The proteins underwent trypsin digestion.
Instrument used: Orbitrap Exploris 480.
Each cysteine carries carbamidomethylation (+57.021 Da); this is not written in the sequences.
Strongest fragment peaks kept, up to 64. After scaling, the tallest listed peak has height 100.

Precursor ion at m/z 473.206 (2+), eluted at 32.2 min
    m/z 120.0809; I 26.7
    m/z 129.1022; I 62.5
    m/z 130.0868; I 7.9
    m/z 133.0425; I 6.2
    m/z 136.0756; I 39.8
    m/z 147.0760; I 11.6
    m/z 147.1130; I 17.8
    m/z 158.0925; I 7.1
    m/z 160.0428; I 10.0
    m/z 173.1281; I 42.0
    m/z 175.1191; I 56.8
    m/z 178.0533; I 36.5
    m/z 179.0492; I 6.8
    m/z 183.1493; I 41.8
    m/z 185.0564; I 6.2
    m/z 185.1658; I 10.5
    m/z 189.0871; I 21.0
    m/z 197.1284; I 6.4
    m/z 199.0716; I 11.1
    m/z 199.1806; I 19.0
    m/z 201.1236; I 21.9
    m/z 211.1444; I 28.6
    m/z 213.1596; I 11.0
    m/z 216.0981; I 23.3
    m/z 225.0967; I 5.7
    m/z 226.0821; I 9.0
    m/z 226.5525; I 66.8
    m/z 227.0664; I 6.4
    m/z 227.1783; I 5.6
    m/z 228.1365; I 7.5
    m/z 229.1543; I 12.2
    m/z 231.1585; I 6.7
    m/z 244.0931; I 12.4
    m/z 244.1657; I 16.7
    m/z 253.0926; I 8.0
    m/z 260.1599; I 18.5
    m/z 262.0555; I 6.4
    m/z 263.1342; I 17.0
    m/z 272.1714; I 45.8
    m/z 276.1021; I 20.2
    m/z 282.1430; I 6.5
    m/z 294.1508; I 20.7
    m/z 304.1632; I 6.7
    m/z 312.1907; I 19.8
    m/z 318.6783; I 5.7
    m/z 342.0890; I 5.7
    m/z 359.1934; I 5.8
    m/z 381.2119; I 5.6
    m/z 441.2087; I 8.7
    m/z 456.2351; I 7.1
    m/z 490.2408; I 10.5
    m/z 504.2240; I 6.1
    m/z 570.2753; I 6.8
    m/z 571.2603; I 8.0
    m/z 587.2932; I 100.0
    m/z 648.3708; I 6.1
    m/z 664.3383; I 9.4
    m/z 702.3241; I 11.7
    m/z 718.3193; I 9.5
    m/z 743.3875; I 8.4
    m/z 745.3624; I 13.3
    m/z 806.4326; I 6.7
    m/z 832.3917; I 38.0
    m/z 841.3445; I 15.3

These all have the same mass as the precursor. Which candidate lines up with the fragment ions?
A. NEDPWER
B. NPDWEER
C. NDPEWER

Answer A: NEDPWER.

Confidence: 0.99
Ion assignments:
y1 175.12
y2 304.16
y3 490.24
y4 587.29
y4 2+ 294.15
y5 702.32
b2 244.09
y1-NH3 158.09
b2-H2O 226.08
b2-NH3 227.07
a2 216.10